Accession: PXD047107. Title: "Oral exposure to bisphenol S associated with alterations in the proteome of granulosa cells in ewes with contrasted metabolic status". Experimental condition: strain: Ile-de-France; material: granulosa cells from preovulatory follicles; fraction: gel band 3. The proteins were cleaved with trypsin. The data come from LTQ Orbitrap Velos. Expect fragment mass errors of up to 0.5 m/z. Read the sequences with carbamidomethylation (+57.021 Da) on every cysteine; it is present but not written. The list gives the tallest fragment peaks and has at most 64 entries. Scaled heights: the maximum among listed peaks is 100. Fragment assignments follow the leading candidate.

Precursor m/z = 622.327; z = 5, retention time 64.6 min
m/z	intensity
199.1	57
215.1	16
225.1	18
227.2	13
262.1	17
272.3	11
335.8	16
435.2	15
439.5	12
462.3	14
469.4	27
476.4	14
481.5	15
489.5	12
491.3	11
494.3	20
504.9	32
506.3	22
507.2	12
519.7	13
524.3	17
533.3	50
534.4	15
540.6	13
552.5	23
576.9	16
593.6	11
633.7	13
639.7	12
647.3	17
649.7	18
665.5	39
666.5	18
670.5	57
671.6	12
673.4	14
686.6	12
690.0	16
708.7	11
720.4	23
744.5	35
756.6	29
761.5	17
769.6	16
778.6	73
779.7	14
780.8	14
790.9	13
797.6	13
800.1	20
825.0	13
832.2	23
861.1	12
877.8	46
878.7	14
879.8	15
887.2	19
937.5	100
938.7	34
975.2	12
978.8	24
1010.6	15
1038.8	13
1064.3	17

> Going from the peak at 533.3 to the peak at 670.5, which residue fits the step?
Gap: 137.2 | Match: histidine (H) | Residue mass: 137.1

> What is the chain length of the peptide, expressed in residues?
28 residues long.

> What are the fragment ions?
* 262.1 = y2 +DK
* 462.3 = y4 +SL
* 533.3 = y5 +A
* 670.5 = y6 +H
* 769.6 = y7 +V
* 937.5 = y9 +PA
* 1038.8 = y10 +T
* 593.6 = y11++ +F
* 756.6 = y14++ +PND
* 504.9 = y14+++
* 825.0 = y15++ +H
* 649.7 = y17+++ +CH
* 673.4 = y18+++ +A
* 744.5 = y20+++ +TL
* 227.2 = b2 +LL
* 552.5 = b5 +SHT
* 665.5 = b6 +L
* 778.6 = b7 +L
* 877.8 = b8 +V
* 439.5 = b8++
* 978.8 = b9 +T
* 199.1 = a2
* 666.5 = b6 isotope
* 671.6 = y6 isotope
* 779.7 = b7 isotope
* 878.7 = b8 isotope
* 938.7 = y9 isotope

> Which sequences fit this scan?
LLSHTLLVTLACHHPNDFTPAVHASLDK (confidence 99%)

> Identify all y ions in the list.
y2, y4, y5, y6, y7, y9, y10, y11, y14, y15, y17, y18 and y20.

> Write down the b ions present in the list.
b2, b5, b6, b7, b8 and b9.

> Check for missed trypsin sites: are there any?
The peptide contains none.